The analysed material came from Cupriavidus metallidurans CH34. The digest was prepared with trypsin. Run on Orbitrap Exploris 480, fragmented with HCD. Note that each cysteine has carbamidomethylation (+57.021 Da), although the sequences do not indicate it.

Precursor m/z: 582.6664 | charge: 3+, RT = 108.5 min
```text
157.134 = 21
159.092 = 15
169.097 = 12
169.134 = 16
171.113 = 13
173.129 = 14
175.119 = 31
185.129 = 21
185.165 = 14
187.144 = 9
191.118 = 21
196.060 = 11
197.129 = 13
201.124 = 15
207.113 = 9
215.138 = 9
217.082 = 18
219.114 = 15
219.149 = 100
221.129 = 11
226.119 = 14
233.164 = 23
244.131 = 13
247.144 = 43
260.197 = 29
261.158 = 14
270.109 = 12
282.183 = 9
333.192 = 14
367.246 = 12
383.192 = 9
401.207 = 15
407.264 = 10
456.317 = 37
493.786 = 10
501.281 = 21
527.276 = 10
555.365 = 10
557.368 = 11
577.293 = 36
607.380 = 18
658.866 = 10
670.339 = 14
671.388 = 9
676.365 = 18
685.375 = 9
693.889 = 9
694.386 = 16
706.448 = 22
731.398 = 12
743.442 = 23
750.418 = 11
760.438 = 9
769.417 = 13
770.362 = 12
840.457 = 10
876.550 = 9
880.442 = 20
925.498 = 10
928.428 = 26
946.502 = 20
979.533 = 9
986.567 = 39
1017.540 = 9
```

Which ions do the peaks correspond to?
260.20 → y2
456.32 → y4
557.37 → y5
743.44 → y6
986.57 → y8
493.79 → y8++
693.89 → y12++
750.42 → y13++
247.14 → b2
760.44 → b7
685.38 → y12-NH3++
219.15 → a2
159.09 → imm(W)
694.39 → y12++ isotope

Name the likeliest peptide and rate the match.
VFLASEIN(+0.98)KWTPVIK - secure, 98%

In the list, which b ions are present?
b2 and b7.

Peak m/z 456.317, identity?
For m/z 456.317, the assignment is y4: the last 4 residues (PVIK), charge 1+.

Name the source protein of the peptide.
Extra-cytoplasmic Solute Receptor (bug, Q1LS60), residues 307 to 321.

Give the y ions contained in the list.
y2, y4, y5, y6, y8, y12 and y13.